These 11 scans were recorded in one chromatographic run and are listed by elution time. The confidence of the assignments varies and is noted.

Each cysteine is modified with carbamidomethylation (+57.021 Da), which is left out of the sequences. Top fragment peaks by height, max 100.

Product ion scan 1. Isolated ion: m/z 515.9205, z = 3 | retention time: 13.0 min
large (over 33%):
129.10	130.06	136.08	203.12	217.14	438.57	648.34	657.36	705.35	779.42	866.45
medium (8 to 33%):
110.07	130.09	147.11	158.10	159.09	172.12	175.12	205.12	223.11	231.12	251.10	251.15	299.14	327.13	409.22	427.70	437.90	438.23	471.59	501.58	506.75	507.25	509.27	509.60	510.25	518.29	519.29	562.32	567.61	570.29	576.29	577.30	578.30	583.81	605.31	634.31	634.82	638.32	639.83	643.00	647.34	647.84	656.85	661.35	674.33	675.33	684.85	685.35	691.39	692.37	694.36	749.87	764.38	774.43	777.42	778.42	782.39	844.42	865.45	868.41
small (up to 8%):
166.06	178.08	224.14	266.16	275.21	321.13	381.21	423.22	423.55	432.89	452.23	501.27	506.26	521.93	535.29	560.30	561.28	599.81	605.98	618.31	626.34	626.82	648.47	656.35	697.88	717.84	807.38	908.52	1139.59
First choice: KHWWTDSSAEK[Carbamyl]K
Match confidence: 35%
Neutral mass: 1544.740 Da
Identified fragments:
129.10 y1-H2O
110.07 imm(H)
605.31 y5
147.11 y1
692.37 y6
159.09 imm(W)
130.09 y1-NH3
675.33 y6-NH3
510.25 precursor-NH3^3+
518.29 y4
638.32 b4
674.33 y6-H2O
427.70 b6^2+
452.23 b3
266.16 b2
807.38 y7
501.27 y4-NH3

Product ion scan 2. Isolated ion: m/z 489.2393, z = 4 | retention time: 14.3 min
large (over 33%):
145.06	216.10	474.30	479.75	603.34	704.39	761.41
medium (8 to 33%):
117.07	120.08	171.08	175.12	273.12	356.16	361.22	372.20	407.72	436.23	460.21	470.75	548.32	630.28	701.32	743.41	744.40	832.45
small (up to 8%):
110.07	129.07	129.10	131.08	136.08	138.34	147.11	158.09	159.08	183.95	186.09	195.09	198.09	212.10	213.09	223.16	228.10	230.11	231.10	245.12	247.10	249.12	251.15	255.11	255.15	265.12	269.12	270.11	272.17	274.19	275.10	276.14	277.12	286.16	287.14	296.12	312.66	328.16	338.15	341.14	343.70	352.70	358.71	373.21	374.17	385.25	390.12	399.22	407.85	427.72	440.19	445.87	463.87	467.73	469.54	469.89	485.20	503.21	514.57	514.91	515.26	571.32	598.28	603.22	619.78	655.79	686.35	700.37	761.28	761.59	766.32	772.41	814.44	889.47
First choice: GSPDDVEFKSGAGTELSVR isolated at M+3
Match confidence: 99%
Theoretical neutral mass: 1949.9330 Da
Neutral mass: 1952.928 Da (M+3 peak)
Identified fragments:
761.41 y7
145.06 b2
603.34 y5
474.30 y4
479.75 y10-H2O^2+
704.39 y6
216.10 int(SGA)
407.72 y8-H2O^2+
361.22 y3
832.45 y8
120.08 imm(F)
372.20 y7-H2O^2+
175.12 y1
743.41 y7-H2O
117.07 a2
436.23 y9-H2O^2+
273.12 int(SGAG)
129.07 int(GA)
352.70 y6^2+
343.70 y6-H2O^2+
274.19 y2
889.47 y9
159.08 int(GT)
212.10 int(AGT-H2O)
814.44 y8-H2O
198.09 int(SGA-H2O)
249.12 int(EF-CO)
213.09 int(PD)
277.12 int(EF)
230.11 int(AGT)
158.09 y1-NH3
186.09 int(GAG)
287.14 int(GAGT)
231.10 int(TE)
131.08 int(GT-CO)

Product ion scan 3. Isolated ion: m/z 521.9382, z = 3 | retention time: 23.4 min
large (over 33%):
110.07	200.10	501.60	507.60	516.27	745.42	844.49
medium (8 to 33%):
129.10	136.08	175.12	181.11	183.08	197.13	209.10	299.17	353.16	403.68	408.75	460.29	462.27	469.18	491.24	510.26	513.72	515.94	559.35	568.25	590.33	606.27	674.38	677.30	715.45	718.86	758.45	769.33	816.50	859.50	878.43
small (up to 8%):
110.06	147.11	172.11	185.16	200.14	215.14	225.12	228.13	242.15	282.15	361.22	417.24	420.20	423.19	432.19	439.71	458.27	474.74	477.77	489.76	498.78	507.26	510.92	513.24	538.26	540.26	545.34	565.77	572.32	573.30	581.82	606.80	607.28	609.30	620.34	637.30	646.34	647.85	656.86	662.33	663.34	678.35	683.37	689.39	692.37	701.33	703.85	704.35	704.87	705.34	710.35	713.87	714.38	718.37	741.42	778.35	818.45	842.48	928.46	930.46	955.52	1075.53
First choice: HAEMVHTGLK[Carbamyl]LER
Match confidence: 55%
Neutral mass: 1562.793 Da
Identified fragments:
110.07 imm(H)
516.27 precursor-NH3^3+
568.25 b5
353.16 b6^2+
175.12 y1
515.94 precursor-H2O^3+
209.10 b2
859.50 y7
758.45 y6
469.18 b4
181.11 a2
403.68 b7^2+
842.48 y7-NH3
417.24 y3
714.38 y12^2+ iso1
540.26 a5
704.87 y12-H2O^2+
678.35 y11^2+
423.19 b8-H2O^2+
432.19 b8^2+
498.78 y8^2+
713.87 y12^2+
741.42 y6-NH3
565.77 b10-NH3^2+

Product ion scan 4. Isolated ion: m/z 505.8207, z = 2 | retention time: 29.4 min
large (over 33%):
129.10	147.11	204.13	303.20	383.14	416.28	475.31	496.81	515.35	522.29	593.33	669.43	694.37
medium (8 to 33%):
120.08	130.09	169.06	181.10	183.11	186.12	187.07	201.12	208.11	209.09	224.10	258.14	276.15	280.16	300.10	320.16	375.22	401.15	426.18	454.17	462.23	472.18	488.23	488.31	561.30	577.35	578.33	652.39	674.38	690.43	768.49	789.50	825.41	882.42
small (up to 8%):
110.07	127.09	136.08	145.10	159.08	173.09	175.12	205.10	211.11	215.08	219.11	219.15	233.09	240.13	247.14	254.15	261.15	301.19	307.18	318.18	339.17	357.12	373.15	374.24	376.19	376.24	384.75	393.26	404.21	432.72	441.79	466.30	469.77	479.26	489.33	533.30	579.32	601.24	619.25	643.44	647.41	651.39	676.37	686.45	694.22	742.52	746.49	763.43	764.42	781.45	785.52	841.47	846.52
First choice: QPVK[Carbamyl]VLVGK
Match confidence: 90%
Theoretical neutral mass: 1009.6284 Da
Protein's organism: Homo sapiens
Neutral mass: 1009.627 Da
Identified fragments:
496.81 precursor-H2O^2+
204.13 y2
416.28 y4
147.11 y1
515.35 y5
129.10 y1-H2O
303.20 y3
669.43 y6-NH3
209.09 b2-NH3
768.49 y7-NH3
690.43 b6-H2O
789.50 b7-H2O
130.09 y1-NH3
186.12 y2-H2O
578.33 b5-NH3
208.11 b2-H2O
384.75 y7-NH3^2+
479.26 b4-NH3
846.52 b8-H2O
441.79 y8^2+
686.45 y6
785.52 y7
307.18 b3-H2O
240.13 b4-NH3^2+
393.26 y7^2+

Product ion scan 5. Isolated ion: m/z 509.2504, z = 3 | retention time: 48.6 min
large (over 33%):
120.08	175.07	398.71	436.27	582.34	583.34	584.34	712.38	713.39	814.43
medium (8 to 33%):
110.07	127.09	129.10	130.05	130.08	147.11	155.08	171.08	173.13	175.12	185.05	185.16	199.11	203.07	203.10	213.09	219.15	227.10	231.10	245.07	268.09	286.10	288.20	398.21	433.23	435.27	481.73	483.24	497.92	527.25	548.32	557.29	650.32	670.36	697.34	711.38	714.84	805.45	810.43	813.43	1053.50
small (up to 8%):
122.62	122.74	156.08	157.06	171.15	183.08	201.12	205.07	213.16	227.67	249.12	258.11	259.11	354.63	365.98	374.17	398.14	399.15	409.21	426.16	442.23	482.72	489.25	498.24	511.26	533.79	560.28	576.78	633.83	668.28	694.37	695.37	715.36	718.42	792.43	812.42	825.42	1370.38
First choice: PEFVNELHNNGQK
Match confidence: 90%
Theoretical neutral mass: 1524.7321 Da
Protein's organism: Homo sapiens
Neutral mass: 1524.729 Da
Identified fragments:
120.08 imm(F)
199.11 a2
227.10 b2
129.10 y1-H2O
147.11 y1
697.34 y6
110.07 imm(H)
650.32 y11^2+
527.25 y9^2+
1053.50 y9
714.84 y12^2+
130.08 y1-NH3
560.28 y5
576.78 y10^2+
374.17 b3

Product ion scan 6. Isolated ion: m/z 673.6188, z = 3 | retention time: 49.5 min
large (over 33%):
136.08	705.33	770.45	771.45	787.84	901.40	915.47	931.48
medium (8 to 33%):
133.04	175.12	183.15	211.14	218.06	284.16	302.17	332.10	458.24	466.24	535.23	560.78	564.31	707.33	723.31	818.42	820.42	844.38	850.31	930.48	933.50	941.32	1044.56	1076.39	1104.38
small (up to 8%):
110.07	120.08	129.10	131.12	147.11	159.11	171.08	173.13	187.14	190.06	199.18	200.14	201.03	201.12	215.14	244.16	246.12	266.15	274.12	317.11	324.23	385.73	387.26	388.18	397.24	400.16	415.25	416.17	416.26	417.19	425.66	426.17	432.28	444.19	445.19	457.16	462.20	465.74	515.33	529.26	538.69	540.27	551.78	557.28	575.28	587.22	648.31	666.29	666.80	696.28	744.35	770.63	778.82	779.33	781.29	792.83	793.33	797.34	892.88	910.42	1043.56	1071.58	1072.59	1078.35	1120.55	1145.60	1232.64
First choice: no reliable match
Neutral mass: 2017.835 Da

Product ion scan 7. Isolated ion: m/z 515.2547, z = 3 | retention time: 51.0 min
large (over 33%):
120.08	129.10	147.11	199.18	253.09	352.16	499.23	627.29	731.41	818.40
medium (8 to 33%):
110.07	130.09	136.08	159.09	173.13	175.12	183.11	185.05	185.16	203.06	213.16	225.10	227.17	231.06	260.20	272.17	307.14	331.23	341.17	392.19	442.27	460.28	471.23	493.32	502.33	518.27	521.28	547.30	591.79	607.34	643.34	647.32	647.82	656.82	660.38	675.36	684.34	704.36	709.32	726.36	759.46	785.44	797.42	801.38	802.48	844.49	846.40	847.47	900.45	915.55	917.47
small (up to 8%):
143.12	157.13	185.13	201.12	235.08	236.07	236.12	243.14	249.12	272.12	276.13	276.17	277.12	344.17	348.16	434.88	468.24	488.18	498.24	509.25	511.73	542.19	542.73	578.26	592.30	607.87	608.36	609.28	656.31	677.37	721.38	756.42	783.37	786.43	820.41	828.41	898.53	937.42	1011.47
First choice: DHVFQVN[Ammonia-loss]NFEALK
Match confidence: 60%
Not ruled out: DHVFQVNN[Ammonia-loss]FEALK [15%]
The peaks do not settle the modification site.
Neutral mass: 1542.742 Da
Identified fragments for the first candidate:
352.16 b3
253.09 b2
120.08 imm(F)
499.23 b4
627.29 b5
147.11 y1
818.40 y7
129.10 y1-H2O
331.23 y3
130.09 y1-NH3
801.38 y7-NH3
460.28 y4
110.07 imm(H)
917.47 y8
260.20 y2
607.34 y5
704.36 y6-NH3
442.27 y4-H2O
726.36 b6
471.23 a4
900.45 y8-NH3
225.10 a2
609.28 b5-H2O
488.18 int(N[Ammonia-loss]NFE)
157.13 int(AL-CO)
277.12 int(FE)
937.42 b8
348.16 int(FEA)
235.08 b2-H2O
276.13 int(FQ)
509.25 precursor-H2O^3+
185.13 int(AL)
249.12 int(FE-CO)
721.38 y6

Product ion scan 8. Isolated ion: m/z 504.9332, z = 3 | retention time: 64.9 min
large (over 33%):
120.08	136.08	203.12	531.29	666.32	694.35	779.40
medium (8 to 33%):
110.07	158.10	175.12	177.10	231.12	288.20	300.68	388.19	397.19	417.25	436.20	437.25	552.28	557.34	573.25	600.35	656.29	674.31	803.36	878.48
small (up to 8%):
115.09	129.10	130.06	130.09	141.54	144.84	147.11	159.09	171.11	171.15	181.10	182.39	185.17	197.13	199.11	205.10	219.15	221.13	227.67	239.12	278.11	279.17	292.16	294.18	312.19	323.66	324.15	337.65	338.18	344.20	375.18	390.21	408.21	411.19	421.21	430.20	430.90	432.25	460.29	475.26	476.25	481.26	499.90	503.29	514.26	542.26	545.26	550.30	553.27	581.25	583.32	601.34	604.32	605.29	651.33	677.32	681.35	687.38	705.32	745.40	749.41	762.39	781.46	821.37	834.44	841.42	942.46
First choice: GFPTIYFSPANK[Carbamyl]K
Match confidence: 65%
Neutral mass: 1511.778 Da
Identified fragments:
120.08 imm(F)
136.08 imm(Y)
177.10 a2
600.35 y5
300.68 y5^2+
687.38 y6
129.10 y1-H2O
583.32 y5-NH3
205.10 b2
432.25 y3
294.18 int(PTI-H2O)
344.20 y6^2+
503.29 y4
475.26 int(PTIY)
312.19 int(PTI)
147.11 y1
834.44 y7
292.16 y5-NH3^2+
130.09 y1-NH3

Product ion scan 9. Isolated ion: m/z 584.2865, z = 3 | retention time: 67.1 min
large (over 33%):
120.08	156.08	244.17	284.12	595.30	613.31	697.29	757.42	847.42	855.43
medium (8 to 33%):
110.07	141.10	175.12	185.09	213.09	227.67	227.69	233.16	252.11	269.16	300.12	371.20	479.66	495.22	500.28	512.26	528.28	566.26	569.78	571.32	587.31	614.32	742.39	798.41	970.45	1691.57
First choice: GHGFITPADGGPDIFLH
Match confidence: 99%
Theoretical neutral mass: 1749.8475 Da
Protein's organism: Homo sapiens
Neutral mass: 1749.838 Da
Identified fragments:
120.08 imm(F)
156.08 y1
613.31 b6
595.30 b6-H2O
284.12 int(PAD)
847.42 y16^2+
855.43 y8
371.20 y6^2+
970.45 y9
110.07 imm(H)
269.16 y2
512.26 b5
798.41 y7
185.09 int(PD-CO)
569.78 y11^2+
213.09 int(PD)
252.11 b3

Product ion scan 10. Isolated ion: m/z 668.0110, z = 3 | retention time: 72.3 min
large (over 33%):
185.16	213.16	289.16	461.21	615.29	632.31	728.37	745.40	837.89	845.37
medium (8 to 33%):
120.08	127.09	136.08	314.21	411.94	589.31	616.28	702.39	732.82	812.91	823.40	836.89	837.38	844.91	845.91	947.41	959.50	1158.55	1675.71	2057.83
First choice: VLTPPMGTVM[Oxidation]DVLK[Carbamyl]GDNR
Match confidence: 20%
Not ruled out: VLTPPM[Oxidation]GTVMDVLK[Carbamyl]GDNR [5%]
The peaks do not settle the modification site.
Neutral mass: 2001.011 Da
Identified fragments for the first candidate:
461.21 y4
632.31 y5
213.16 b2
728.37 y6-NH3
289.16 y2
185.16 a2
745.40 y6
615.29 y5-NH3
844.91 y15^2+
314.21 b3
812.91 y15-CH4SO^2+
959.50 y8
1158.55 b11

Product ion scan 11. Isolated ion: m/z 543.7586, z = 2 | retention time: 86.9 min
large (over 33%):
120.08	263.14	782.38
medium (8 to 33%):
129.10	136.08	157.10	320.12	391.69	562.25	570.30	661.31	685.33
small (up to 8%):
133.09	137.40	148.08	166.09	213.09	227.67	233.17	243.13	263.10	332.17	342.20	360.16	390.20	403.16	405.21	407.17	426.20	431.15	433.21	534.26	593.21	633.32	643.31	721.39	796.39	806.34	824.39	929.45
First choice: DIFEGVYFP
Match confidence: 35%
Neutral mass: 1085.503 Da
Identified fragments:
263.14 y2
120.08 imm(F)
136.08 imm(Y)
129.10 int(GV-CO)
562.25 b5
157.10 int(GV)
661.31 b6
433.21 int(FEGV)
426.20 y3
796.39 a7
824.39 b7
633.32 a6
534.26 a5
643.31 b6-H2O

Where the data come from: The analysed material came from Homo sapiens. Recorded for this sample: material: colon biopsy tissue; clinical group: severe ulcerative colitis; treatment: none (no infliximab history). Protein cleavage by trypsin. Note that the data were acquired on Orbitrap Exploris 480 with HCD fragmentation.